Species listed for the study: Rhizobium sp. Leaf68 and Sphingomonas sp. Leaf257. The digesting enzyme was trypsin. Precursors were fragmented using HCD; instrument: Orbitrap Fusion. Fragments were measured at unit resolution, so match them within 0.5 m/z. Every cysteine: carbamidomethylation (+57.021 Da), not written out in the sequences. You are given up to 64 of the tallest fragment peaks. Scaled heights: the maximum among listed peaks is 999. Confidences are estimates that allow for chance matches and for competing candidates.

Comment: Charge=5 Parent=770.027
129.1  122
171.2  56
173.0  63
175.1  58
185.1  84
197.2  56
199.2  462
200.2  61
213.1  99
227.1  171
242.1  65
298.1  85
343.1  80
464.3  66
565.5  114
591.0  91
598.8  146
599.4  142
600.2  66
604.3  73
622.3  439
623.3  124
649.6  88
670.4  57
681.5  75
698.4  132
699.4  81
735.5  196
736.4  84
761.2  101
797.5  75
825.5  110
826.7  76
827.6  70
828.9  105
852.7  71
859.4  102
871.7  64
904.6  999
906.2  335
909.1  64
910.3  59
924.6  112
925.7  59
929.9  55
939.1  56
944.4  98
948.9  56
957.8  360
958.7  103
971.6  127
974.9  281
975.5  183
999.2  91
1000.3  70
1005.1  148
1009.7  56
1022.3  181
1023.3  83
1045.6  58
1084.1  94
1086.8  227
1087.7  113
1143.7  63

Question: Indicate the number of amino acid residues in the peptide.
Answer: Number of residues: 37.

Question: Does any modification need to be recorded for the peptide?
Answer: No, none.

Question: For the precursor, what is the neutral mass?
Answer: 3845.099 Da, where the mass equals 5 times (m/z − 1.00728).

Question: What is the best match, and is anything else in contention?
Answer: LIADGKGGLVPDPEAKLEEPLVVRPTSETVIGTAFAR
Reliability: 0.99

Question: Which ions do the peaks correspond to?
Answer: {"y(25)^3+": 904.6, "a(2)": 199.2, "y(6)": 622.3, "y(18)^2+": 957.8, "y(27)^3+": 974.9, "y(20)^2+": 1086.8, "y(7)": 735.5, "y(19)^2+": 1022.3, "b(2)": 227.1, "b(29)^3+": 1005.1, "b(28)^3+": 971.6, "y(6) M+1": 623.3, "y(5)": 565.5, "b(10)": 924.6, "b(9)": 825.5, "y(23)^3+ or b(17)-H2O^2+": 828.9, "b(3)": 298.1, "y(7) M+1": 736.4, "b(9) M+1": 826.7, "a(9)": 797.5, "y(6)-H2O": 604.3, "y(16)^2+": 852.7, "y(4)": 464.3, "y(17)^2+": 909.1, "b(10) M+1": 925.7, "y(29)^3+": 1045.6, "y(1)": 175.1, "y(3)^2+": 197.2}

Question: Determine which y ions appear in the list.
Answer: y1, y3, y4, y5, y6, y7, y16, y17, y18, y19, y20, y25, y27 and y29.

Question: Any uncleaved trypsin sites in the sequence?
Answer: The number of missed sites is 2: after K6 and K16.

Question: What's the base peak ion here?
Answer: m/z 904.6, ion y(25)^3+, the last 25 residues (PEAKLEEPLVVRPTSETVIGTAFAR), charge 3+.